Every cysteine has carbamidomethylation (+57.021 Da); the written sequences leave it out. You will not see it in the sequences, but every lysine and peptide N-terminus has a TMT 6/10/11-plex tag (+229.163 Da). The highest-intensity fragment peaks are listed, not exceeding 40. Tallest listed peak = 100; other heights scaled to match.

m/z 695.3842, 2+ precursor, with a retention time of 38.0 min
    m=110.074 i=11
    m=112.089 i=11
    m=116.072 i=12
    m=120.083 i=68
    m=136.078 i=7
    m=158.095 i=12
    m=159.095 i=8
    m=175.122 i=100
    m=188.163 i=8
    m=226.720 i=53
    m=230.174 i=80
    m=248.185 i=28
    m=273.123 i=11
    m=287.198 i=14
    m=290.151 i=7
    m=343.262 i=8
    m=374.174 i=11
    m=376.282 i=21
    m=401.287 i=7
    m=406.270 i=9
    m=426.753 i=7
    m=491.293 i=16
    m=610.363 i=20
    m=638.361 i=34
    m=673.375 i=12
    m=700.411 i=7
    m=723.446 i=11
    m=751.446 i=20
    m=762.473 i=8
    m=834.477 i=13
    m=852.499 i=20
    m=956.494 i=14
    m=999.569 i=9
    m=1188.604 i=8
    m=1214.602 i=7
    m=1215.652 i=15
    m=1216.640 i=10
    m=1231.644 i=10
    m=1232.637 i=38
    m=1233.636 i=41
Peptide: GFGFITFTDR - 0.99
PTMs: only the fixed ones; Formula: C63[13C]4H97N14[15N]O17; Monoisotopic mass: 1388.7291 Da; Precursor mass error: +17.8 ppm; Matched intensity: 63%; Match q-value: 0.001; Stretches of unproven order: none
What each peak is:
    m=110.074 i=11 [?]
    m=112.089 i=11 [Imm-R-NH3]
    m=116.072 i=12 [?]
    m=120.083 i=68 [Imm-F]
    m=136.078 i=7 [?]
    m=158.095 i=12 [y(1)-NH3]
    m=159.095 i=8 [?]
    m=175.122 i=100 [y(1)]
    m=188.163 i=8 [?]
    m=226.720 i=53 [?]
    m=230.174 i=80 [intact tag]
    m=248.185 i=28 [?]
    m=273.123 i=11 [y(2)-NH3]
    m=287.198 i=14 [b(1)]
    m=290.151 i=7 [y(2)]
    m=343.262 i=8 [?]
    m=374.174 i=11 [y(3)-NH3]
    m=376.282 i=21 [?]
    m=401.287 i=7 [?]
    m=406.270 i=9 [a(2)]
    m=426.753 i=7 [?]
    m=491.293 i=16 [b(3)]
    m=610.363 i=20 [a(4)]
    m=638.361 i=34 [b(4)]
    m=673.375 i=12 [?]
    m=700.411 i=7 [?]
    m=723.446 i=11 [a(5)]
    m=751.446 i=20 [b(5)]
    m=762.473 i=8 [?]
    m=834.477 i=13 [b(6)-H2O]
    m=852.499 i=20 [b(6)]
    m=956.494 i=14 [y(8)]
    m=999.569 i=9 [b(7)]
    m=1188.604 i=8 [?]
    m=1214.602 i=7 [?]
    m=1215.652 i=15 [b(9)]
    m=1216.640 i=10 [b(9) isotope]
    m=1231.644 i=10 [?]
    m=1232.637 i=38 [?]
    m=1233.636 i=41 [?]

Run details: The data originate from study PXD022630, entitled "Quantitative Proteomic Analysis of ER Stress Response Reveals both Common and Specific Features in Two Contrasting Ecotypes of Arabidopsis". The sample was taken from Arabidopsis thaliana. Conditions of this sample: material: whole seedlings. The protease here was trypsin. MS2 spectra: HCD, acquired on Q Exactive.